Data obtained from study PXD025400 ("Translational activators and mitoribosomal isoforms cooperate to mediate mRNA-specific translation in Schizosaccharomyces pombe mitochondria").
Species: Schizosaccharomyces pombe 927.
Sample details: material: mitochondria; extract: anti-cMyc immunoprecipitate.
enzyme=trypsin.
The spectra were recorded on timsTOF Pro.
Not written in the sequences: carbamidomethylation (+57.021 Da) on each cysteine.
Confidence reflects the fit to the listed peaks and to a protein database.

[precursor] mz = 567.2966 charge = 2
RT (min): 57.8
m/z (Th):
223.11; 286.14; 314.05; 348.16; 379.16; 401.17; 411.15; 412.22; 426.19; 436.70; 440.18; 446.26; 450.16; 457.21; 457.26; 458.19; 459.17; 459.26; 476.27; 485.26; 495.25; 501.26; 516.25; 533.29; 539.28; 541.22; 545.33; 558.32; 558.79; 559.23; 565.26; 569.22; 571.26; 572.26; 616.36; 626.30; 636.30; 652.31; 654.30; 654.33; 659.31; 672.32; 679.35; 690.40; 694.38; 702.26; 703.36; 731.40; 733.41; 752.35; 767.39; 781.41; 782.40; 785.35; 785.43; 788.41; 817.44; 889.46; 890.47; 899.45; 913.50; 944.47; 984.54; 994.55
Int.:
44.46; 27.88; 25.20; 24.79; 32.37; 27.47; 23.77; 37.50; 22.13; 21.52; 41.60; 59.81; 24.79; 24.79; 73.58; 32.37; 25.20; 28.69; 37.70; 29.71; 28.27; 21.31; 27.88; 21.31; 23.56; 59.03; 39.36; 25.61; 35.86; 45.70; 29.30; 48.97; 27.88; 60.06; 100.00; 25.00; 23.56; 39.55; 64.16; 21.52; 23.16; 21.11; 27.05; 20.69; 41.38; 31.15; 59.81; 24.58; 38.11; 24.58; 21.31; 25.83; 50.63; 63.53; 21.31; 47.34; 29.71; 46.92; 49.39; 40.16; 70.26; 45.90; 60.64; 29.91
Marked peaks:
y4 446.26
y5 545.33
y6 616.36
y7 731.40
y8 788.41
y9 889.46
y10-H2O 984.54
b6-H2O 571.26
b8-H2O 785.35
precursor-NH3++ 558.79
DAV internal 286.14
DAVD internal 401.17
y9 isotope 890.47
Sequence: MLTGDAVDIAK, near certain
Formula: C48H84N12O17S
Theoretical neutral mass: 1132.5798 Da
Precursor mass error: -1.0 ppm
Backbone bonds with an ion: 6 of 10
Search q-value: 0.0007
Taxon: Schizosaccharomyces pombe
Neutral mass: 1132.579 Da